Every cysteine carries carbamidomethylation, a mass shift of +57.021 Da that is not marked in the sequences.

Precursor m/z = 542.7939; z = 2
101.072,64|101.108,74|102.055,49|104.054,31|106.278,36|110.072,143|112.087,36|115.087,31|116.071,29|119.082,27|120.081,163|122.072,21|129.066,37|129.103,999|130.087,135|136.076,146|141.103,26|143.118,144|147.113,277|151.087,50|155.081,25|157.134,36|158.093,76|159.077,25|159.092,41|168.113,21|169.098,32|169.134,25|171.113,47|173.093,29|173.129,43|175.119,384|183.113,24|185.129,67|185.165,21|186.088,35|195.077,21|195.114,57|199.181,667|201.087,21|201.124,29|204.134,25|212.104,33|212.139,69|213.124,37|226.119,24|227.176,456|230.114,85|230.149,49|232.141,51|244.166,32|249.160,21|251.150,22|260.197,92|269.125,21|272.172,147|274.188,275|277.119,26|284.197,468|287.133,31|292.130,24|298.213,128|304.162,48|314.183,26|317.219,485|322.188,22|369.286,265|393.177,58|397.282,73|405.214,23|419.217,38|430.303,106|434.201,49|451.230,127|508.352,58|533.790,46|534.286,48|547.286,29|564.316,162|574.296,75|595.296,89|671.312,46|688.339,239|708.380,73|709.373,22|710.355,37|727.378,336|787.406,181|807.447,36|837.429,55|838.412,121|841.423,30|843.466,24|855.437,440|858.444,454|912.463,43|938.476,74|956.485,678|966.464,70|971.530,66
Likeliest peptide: KTQYLFER
Conf.: very strong, 99%
Modifications: none | Molecular formula: C50H77N13O14 | Calculated monoisotopic mass: 1083.5713 Da | Share of listed intensity explained: 32% | Source protein: Heparan-sulfate 6-O-sulfotransferase 1 (HS6ST1, O60243)
Peak annotations:
101.072,immonium Q
101.108,a1
102.055,immonium E
112.087,immonium R-NH3
120.081,immonium F
136.076,immonium Y
158.093,y1-NH3
175.119,y1
212.139,b2-H2O
213.124,b2-NH3
230.149,b2
287.133,y2-NH3
304.162,y2
393.177,int. TQY
405.214,int. QYL
419.217,y6-H2O++
434.201,y3-NH3
451.230,y3
533.790,precursor-H2O++
534.286,precursor-NH3++
547.286,y4-NH3
564.316,y4
709.373,y5-H2O
710.355,y5-NH3
727.378,y5
837.429,y6-H2O
838.412,y6-NH3
855.437,y6
938.476,y7-H2O
956.485,y7

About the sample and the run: Origin (species): Homo sapiens. Sample details: strain: VCaP; material: prostate cancer cell line. Enzymatic digestion was performed using trypsin. Acquisition details: instrument Q Exactive Plus, fragmentation HCD.